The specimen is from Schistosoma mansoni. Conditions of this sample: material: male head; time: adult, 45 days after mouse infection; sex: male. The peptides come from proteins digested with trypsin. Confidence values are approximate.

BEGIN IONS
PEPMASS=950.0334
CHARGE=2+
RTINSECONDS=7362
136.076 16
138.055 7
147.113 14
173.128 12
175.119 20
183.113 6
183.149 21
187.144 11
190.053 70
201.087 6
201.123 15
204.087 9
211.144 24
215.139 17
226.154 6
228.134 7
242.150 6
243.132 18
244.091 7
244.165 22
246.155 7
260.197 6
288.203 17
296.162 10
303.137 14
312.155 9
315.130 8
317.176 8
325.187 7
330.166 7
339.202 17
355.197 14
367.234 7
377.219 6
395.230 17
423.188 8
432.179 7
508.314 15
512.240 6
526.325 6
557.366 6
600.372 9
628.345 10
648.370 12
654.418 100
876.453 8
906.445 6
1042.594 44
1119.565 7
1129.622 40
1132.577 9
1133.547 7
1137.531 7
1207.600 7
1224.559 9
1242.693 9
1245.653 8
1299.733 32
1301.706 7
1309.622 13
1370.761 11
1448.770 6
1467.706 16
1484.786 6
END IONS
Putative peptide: IPLQTSSGGYQLPPTVIK, probability 90%
Chemical formula: C87H143N21O26
Calculated monoisotopic mass: 1898.0513 Da
Backbone bonds with an ion: 5 of 17
Measured neutral mass: 1898.052 Da
Residues whose order the peaks leave open: I1-P2, L3-L12, P14-V16
Peak labels:
* 136.076 = immonium Y
* 147.113 = y1
* 183.149 = a2
* 211.144 = b2
* 260.197 = y2
* 296.162 = int(PPT)
* 339.202 = int(PLQ)
* 395.230 = int(PPTV)
* 508.314 = int(PPTVI)
* 557.366 = y5
* 654.418 = y6
* 1245.653 = b12